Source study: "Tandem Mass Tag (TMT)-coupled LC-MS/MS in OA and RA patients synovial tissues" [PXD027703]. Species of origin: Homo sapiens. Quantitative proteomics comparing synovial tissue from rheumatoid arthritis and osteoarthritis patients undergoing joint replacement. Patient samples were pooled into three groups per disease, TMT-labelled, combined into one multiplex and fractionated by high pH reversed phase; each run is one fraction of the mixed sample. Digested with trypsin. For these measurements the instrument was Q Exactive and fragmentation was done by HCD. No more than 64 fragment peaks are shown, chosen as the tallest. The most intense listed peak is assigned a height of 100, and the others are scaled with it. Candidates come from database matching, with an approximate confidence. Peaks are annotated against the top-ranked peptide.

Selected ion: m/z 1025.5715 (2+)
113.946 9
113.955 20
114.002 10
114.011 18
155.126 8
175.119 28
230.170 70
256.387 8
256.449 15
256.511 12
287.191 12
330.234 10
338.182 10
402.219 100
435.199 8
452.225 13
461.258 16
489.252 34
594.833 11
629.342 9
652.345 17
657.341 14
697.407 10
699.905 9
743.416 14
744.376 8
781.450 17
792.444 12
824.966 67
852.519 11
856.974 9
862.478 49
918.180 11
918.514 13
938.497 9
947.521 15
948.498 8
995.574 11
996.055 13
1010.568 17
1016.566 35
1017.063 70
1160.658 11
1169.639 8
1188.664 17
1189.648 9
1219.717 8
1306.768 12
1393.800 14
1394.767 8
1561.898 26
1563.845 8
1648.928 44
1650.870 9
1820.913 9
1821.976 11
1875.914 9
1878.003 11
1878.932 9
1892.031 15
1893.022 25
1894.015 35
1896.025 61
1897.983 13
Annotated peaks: y1+ = 175.119, y2+ = 338.182, y3+ = 452.225, y5+ = 652.345, y7+ = 862.478, y9+ = 1306.768, y10+ = 1393.800, y10++ = 697.407, y12+ = 1561.898, y12++ = 781.450, y13+ = 1648.928, y13++ = 824.966, b1+ = 287.191, b2+ = 402.219, b3+ = 489.252, b5+ = 657.341, b6+ = 744.376, b8+ = 1188.664, b8++ = 594.833, b10++ = 699.905, b11++ = 743.416, b13++ = 856.974, y3-NH3+ = 435.199, a3+ = 461.258, a5+ = 629.342, prec-H2O++ = 1016.566, prec-NH3++ = 1017.063, intact tag = 230.170
Proposed peptide: [TMT6plex]-GDSPASSK[TMT6plex]PISINYR (prob. 0.99)
Precursor error: +1.2 ppm | Bond coverage: 11 of 14 | Observed mass: 2049.128 Da | Order not shown by the fragments: P4-A5, S7-K8, P9-I10